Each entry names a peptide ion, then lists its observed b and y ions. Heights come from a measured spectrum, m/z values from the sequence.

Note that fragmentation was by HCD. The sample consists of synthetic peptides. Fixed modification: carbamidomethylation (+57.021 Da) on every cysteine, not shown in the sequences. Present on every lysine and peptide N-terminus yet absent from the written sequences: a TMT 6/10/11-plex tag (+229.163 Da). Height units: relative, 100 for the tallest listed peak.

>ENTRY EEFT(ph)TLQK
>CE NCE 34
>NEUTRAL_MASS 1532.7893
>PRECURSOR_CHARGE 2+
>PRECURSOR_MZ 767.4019
   peak_mz      I [%]        Ion
================================
   359.213         67         b1
   376.276        100         y1
   488.255         86         b2
   504.334         63         y2
   617.418         33         y3
   635.324         39         b3
  1158.528          5         b7
$$$$

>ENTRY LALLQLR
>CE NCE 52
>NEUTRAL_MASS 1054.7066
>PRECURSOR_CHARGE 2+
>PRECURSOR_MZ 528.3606
   peak_mz      I [%]        Ion
================================
   175.119         59         y1
   288.203          9         y2
   343.254         48         b1
   414.291        100         b2
   416.262          5         y3
   527.375         79         b3
   529.346          4         y4
   640.460         14         b4
   642.430          2         y5
   713.467          5         y6
   768.518          2         b5
$$$$

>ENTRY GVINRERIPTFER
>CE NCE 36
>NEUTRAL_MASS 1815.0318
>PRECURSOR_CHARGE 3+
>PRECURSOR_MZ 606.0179
   peak_mz      I [%]        Ion
================================
   175.119        100         y1
   226.119          4       y3^2
   287.192          5         b1
   304.162          2         y2
   325.169          2       y5^2
   381.711          1       y6^2
   385.248         10       b5^2
   386.260         13         b2
   449.769          6       b6^2
   451.230          3         y3
   459.761          9       y7^2
   499.344         10         b3
   524.283          7       y8^2
   527.820         12       b7^2
   552.278          3         y4
   602.333          5       y9^2
   613.387          9         b4
   649.330         29         y5
   683.412          2      b10^2
   756.946          3      b11^2
   762.414         13         y6
   769.488          2         b5
   821.467         37      b12^2
   898.531          2         b6
$$$$

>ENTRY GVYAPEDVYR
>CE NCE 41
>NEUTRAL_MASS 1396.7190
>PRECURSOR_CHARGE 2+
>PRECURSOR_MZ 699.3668
   peak_mz      I [%]        Ion
================================
   175.119         92         y1
   287.192         57         b1
   338.182         18         y2
   386.260         65         b2
   437.251        100         y3
   549.323         89         b3
   552.278         22         y4
   620.361         95         b4
   681.320          2         y5
   717.413          1         b5
   778.373         18         y6
   846.456          7         b6
   849.410         11         y7
   961.483         49         b7
  1012.473         11         y8
  1060.551          3         b8
  1111.542          4         y9
$$$$

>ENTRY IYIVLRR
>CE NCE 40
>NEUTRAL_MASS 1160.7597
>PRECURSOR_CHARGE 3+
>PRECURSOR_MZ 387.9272
   peak_mz      I [%]        Ion
================================
   175.119         95         y1
   222.656          2       y3^2
   328.732          5       y5^2
   331.220          3         y2
   343.254        100         b1
   410.264         16       y6^2
   444.304          6         y3
   506.318         80         b2
   543.373          7         y4
   619.402         19         b3
   656.457          3         y5
   718.470          4         b4
   819.520          4         y6
$$$$

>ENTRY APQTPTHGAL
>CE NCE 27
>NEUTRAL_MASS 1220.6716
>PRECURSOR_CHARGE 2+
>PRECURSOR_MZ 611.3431
   peak_mz      I [%]        Ion
================================
   301.207         10         b1
   397.219         15         y4
   481.766         40       b7^2
   510.277         55       b8^2
   526.319          4         b3
   545.796        100       b9^2
   595.320         13         y6
   627.366         18         b4
   696.367          2         y7
   825.467         15         b6
   921.479          5         y9
   962.526          1         b7
$$$$

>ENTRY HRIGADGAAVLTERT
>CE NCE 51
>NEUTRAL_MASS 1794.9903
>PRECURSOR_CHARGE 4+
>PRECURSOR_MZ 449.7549
   peak_mz      I [%]        Ion
================================
   120.066          4         y1
   184.118          1       b1^2
   262.169          7       b2^2
   276.167         15         y2
   347.222          5       b4^2
   367.229         13         b1
   382.740          5       b5^2
   405.209         48         y3
   440.254        100       b6^2
   468.764         54       b7^2
   504.283         21       b8^2
   506.257         32         y4
   523.330          4         b2
   539.801          5       b9^2
   619.341         17         y5
   764.473          2         b5
   879.500         13         b6
   936.521          7         b7
  1007.558          4         b8
$$$$

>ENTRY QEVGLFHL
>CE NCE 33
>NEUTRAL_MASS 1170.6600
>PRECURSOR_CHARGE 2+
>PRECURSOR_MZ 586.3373
   peak_mz      I [%]        Ion
================================
   269.161         47         y2
   358.229          3         b1
   416.229          7         y3
   487.271          6         b2
   520.790         21       b7^2
   529.313          1         y4
   586.335        100         y5
   643.361         16         b4
   685.403          1         y6
   756.445         35         b5
   903.514         44         b6
$$$$

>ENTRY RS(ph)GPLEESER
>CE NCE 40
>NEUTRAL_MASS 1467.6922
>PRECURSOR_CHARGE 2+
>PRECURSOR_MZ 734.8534
   peak_mz      I [%]        Ion
================================
   175.119        100         y1
   304.162          8         y2
   386.271         47         b1
   391.194         43         y3
   475.239          3       b6^2
   520.236         28         y4
   649.279         11         y5
   859.416         13         y7
   916.437         48         y8
$$$$

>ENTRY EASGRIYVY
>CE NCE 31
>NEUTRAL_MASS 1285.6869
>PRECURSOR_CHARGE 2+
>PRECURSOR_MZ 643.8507
   peak_mz      I [%]        Ion
================================
   182.081         17         y1
   281.150         20         y2
   359.213         51         b1
   365.706         61       b5^2
   422.248         13       b6^2
   430.250         20         b2
   503.780         68       b7^2
   517.282         17         b3
   553.314        100       b8^2
   574.303          7         b4
   730.405          7         b5
   770.420          9         y6
   857.452         17         y7
   928.489         85         y8
  1006.552          9         b7
$$$$

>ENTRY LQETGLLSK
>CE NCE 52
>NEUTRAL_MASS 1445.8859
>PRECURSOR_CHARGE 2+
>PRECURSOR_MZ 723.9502
   peak_mz      I [%]        Ion
================================
   343.254        100         b1
   376.276         22         y1
   463.308         22         y2
   471.313         45         b2
   576.392          7         y3
   600.355         23         b3
   701.403         12         b4
   746.497          2         y5
   758.425         15         b5
   871.509          2         b6
$$$$

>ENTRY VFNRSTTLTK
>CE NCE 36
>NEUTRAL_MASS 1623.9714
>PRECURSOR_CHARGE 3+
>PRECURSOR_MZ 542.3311
   peak_mz      I [%]        Ion
================================
   239.165          1       y2^2
   295.707          2       y3^2
   329.239         31         b1
   373.729         32       b4^2
   376.276         58         y1
   417.245          7       b5^2
   467.769          5       b6^2
   476.307         21         b2
   477.323        100         y2
   518.293         10       b7^2
   574.835         10       b8^2
   575.343          9       y8^2
   625.359         10       b9^2
   648.877         37       y9^2
   691.455         36         y4
   792.503         19         y5
   879.535         27         y6
  1035.578          3         b7
  1148.662          4         b8
  1149.679          2         y8
  1249.710          3         b9
$$$$

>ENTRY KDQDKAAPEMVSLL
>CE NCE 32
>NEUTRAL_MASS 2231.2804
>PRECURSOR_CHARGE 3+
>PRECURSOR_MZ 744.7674
   peak_mz      I [%]        Ion
================================
   132.102         10         y1
   245.186         37         y2
   294.218          2       b1^2
   332.218          5         y3
   351.731         49       b2^2
   473.274         29       b4^2
   587.428          5         b1
   644.381         12      y10^2
   651.903         12       b5^2
   687.421         32       b6^2
   702.455         10         b2
   722.940        100       b7^2
   771.466          2       b8^2
   788.422          2         y7
   823.437          2      y13^2
   835.988         76       b9^2
   901.508         85      b10^2
   945.541         12         b4
   951.042         37      b11^2
   994.558         39      b12^2
  1287.754          5        y10
  1444.873          2         b7
$$$$